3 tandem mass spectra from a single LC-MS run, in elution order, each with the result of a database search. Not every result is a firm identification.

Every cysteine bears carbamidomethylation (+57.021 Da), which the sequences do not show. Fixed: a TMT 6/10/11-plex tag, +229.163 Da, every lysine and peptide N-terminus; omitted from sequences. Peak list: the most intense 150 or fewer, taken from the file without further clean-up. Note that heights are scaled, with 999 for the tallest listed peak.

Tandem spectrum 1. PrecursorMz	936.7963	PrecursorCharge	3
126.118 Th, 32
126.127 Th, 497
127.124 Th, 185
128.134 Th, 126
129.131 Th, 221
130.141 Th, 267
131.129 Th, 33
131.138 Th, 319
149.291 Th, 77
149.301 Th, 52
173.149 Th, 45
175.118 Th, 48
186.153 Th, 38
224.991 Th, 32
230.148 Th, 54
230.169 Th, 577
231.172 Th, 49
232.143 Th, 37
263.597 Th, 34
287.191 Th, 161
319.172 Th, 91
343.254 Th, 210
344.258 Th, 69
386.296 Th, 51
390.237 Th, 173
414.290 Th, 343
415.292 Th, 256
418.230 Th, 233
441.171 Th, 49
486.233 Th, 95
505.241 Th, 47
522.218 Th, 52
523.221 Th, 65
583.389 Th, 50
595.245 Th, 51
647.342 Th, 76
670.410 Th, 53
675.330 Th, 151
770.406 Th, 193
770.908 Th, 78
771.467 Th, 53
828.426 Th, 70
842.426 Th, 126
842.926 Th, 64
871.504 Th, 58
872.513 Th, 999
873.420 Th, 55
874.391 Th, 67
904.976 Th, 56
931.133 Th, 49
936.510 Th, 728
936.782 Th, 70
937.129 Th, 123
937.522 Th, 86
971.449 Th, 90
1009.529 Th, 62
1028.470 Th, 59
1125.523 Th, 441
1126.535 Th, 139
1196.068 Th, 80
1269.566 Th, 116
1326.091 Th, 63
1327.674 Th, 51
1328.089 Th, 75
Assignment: GMP(ox)GSPGGPGNDGKPGPPGSQGESGR
Assignment confidence: 0.85
Other candidates: something unlisted - 0.15
Mods: oxidation on P3 | Precursor error: +0.3 ppm | Bonds covered: 11 of 25 | Order taken from the database: P3-S5, P6-D12, G13-K14, P18-E23
Labelled peaks: 126.118: reporter ion | 126.127: reporter ion | 127.124: reporter ion | 128.134: reporter ion | 129.131: reporter ion | 130.141: reporter ion | 131.138: reporter ion | 175.118: y1 | 230.169: intact tag | 231.172: intact tag M+1 | 232.143: y2 | 287.191: b1 | 319.172: y3 | 390.237: a2 | 418.230: b2 | 441.171: int(PGNDG) | 486.233: y10^2+ | 675.330: b5 | 770.406: y14^2+ | 770.908: y14^2+ M+1 | 842.426: b14^2+ | 842.926: b14^2+ M+1 | 874.391: y9 | 971.449: y10 | 1028.470: y11 | 1125.523: y12 | 1126.535: y12 M+1 | 1196.068: y24^2+ | 1269.566: b12

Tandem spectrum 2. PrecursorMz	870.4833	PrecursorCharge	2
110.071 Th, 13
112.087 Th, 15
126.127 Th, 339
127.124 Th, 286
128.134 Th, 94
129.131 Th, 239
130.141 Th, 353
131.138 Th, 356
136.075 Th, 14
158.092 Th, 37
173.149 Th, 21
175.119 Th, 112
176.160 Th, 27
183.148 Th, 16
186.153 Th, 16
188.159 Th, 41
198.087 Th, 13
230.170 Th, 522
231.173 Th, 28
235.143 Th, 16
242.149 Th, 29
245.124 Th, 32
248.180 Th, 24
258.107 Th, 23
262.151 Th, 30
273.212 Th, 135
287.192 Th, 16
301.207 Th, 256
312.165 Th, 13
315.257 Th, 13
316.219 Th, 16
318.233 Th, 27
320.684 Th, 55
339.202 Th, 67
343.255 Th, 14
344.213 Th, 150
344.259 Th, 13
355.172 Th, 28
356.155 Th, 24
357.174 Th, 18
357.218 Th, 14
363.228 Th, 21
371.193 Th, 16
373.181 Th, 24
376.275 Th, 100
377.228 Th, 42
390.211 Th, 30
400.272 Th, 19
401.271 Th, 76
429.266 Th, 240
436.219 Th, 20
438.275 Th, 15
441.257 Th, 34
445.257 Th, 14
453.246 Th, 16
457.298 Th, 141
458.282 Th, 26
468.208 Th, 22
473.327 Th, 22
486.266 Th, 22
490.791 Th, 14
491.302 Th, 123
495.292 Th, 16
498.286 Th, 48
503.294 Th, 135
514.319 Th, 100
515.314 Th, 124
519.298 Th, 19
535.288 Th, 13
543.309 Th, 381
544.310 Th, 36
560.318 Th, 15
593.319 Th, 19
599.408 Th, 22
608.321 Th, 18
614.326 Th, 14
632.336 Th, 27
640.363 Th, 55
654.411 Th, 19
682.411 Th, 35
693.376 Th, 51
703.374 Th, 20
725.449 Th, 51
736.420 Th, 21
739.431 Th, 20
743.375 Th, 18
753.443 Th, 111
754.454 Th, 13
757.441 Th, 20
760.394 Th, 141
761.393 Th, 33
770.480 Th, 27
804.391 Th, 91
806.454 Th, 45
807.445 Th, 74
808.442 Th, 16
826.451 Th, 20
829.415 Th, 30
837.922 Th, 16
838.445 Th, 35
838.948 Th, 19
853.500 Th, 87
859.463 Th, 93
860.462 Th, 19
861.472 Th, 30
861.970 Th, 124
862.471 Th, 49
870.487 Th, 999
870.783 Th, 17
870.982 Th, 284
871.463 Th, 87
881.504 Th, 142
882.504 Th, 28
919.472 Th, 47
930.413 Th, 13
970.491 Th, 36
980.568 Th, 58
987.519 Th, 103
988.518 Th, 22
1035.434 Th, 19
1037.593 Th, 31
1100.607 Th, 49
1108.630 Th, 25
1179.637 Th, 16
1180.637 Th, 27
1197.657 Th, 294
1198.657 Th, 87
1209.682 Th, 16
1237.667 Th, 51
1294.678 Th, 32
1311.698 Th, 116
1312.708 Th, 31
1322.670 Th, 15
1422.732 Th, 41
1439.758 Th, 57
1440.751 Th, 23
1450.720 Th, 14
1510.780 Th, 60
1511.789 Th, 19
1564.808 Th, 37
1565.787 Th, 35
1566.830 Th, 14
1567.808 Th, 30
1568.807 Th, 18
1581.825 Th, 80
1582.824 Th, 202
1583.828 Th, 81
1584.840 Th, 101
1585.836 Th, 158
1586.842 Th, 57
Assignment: AQNPLQVGAELQSR
Assignment confidence: 0.99
Mods: only the fixed ones | Precursor error: -0.5 ppm | Bonds covered: 13 of 13 | Cleavage: one end was not made by the enzyme | Order taken from the database: none
Labelled peaks: 112.087: immonium R-17 | 126.127: reporter ion | 127.124: reporter ion | 128.134: reporter ion | 129.131: reporter ion | 130.141: reporter ion | 131.138: reporter ion | 158.092: y1-17 | 175.119: y1 | 230.170: intact tag | 231.173: intact tag M+1 | 242.149: int(LQ) | 245.124: y2-17 | 258.107: int(GAE) | 262.151: y2 | 273.212: a1 | 301.207: b1 | 339.202: int(PLQ) | 357.174: int(VGAE) | 371.193: int(ELQ) | 373.181: y3-17 | 390.211: y3 | 401.271: a2 | 429.266: b2 | 453.246: int(QNPL) | 486.266: y4-17 | 495.292: int(PLQVG) | 503.294: y4 | 515.314: a3 | 543.309: b3 | 544.310: b3 M+1 | 614.326: y5-18 | 632.336: y5 | 640.363: b4 | 703.374: y6 | 725.449: a5 | 736.420: b5-17 | 743.375: y7-17 | 753.443: b5 | 760.394: y7 | 761.393: y7 M+1 | 859.463: y8 | 860.462: y8 M+1 | 861.472: precursor-18^2+ | 861.970: precursor-17^2+ | 862.471: precursor-17^2+ M+1 | 870.487: precursor^2+ | 870.982: precursor^2+ M+1 | 881.504: b6 | 882.504: b6 M+1 | 970.491: y9-17 | 980.568: b7 | 987.519: y9 | 988.518: y9 M+1 | 1037.593: b8 | 1100.607: y10 | 1108.630: b9 | 1179.637: y11-18 | 1180.637: y11-17 | 1197.657: y11 | 1198.657: y11 M+1 | 1209.682: a10 | 1237.667: b10 | 1294.678: y12-17 | 1311.698: y12 | 1312.708: y12 M+1 | 1422.732: y13-17 | 1439.758: y13 | 1440.751: y13 M+1

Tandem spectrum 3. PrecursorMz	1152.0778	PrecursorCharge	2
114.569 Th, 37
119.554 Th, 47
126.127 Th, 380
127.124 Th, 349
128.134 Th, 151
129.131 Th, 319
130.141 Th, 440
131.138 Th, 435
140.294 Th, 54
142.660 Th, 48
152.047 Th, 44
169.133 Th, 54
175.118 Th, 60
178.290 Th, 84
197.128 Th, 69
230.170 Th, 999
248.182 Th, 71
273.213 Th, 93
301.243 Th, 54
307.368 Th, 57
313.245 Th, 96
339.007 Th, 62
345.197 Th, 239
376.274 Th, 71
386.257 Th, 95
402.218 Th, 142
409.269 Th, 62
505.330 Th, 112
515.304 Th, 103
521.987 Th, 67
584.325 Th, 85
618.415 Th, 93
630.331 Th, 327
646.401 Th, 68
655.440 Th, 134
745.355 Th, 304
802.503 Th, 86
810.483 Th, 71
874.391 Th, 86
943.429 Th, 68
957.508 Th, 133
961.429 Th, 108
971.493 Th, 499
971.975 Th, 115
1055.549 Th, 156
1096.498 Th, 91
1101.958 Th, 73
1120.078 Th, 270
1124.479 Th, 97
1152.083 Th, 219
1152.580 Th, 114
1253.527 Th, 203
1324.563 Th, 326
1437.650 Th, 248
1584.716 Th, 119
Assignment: DGIDDESYEAIFKPVM(ox)
Assignment confidence: 0.55
Other candidates: DGIDDESYEAIFKP(ox)VM - 0.40
Labelled peaks under the best match: 126.127: reporter ion | 127.124: reporter ion | 128.134: reporter ion | 129.131: reporter ion | 130.141: reporter ion | 131.138: reporter ion | 169.133: int(PV-28) | 197.128: int(PV) | 230.170: intact tag | 345.197: b1 | 402.218: b2 | 505.330: int(FK) | 515.304: b3 | 618.415: int(IFK) | 630.331: b4 | 745.355: b5 | 802.503: y5-64 | 874.391: b6 | 943.429: b7-18 | 961.429: b7 | 971.493: b13^2+ | 1096.498: a8 | 1120.078: precursor-64^2+ | 1124.479: b8 | 1152.083: precursor^2+ | 1152.580: precursor^2+ M+1 | 1253.527: b9 | 1324.563: b10 | 1437.650: b11 | 1584.716: b12

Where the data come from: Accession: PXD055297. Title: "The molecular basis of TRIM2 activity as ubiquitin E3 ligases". The study covers Homo sapiens and Mus musculus. Experimental condition: method: TMT isobaric labelling, high pH reversed-phase fractionation, nanoLC-MS/MS DDA; fraction: fraction 10. The sample was digested using trypsin. The method of fragmentation was HCD.